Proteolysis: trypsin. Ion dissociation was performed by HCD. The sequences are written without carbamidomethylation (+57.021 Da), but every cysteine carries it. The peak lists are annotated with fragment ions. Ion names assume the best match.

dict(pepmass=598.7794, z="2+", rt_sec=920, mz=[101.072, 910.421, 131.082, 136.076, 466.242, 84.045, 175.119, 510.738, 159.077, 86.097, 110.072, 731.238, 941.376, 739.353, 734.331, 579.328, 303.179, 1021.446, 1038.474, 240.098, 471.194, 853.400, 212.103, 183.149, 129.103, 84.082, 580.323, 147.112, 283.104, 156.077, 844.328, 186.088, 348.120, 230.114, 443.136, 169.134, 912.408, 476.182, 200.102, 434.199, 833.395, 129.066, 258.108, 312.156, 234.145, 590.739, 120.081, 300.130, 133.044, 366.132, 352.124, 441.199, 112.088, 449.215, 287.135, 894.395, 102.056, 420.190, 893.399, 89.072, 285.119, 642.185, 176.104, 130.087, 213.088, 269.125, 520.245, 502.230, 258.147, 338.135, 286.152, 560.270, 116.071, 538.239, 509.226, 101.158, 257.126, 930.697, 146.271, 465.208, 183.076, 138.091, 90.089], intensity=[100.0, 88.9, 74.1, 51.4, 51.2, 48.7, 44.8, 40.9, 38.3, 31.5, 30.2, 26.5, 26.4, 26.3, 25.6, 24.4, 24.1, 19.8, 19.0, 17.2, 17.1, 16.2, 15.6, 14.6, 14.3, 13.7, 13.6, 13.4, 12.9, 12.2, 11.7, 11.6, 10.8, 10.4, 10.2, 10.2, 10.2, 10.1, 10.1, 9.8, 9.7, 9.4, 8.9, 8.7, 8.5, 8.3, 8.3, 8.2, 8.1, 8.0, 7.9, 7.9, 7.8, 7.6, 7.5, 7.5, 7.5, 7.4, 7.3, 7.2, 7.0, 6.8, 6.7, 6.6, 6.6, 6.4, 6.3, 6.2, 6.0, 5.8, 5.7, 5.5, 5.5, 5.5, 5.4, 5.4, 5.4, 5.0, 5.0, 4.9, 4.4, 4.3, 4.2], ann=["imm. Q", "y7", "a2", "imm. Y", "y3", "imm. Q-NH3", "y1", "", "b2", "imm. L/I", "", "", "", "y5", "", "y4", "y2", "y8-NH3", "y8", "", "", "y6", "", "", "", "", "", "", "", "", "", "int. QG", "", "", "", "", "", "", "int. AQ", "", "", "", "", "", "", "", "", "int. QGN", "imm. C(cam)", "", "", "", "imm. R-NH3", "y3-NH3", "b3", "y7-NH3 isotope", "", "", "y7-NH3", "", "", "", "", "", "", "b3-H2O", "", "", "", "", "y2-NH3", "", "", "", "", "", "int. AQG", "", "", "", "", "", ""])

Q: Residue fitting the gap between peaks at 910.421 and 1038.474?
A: Observed 128.053, residue mass 128.059, matched to glutamine (Q).

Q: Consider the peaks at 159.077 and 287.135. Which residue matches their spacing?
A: With a residue mass of 128.059, glutamine (Q) matches the gap of 128.058.

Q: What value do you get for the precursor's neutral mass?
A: 1195.544 Da, where the mass equals 2 times (m/z − 1.00728).

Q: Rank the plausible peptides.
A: SAQGNCLYQR [almost certain]

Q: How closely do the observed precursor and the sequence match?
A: theoretical_mz=598.7775; error=+3.2 ppm.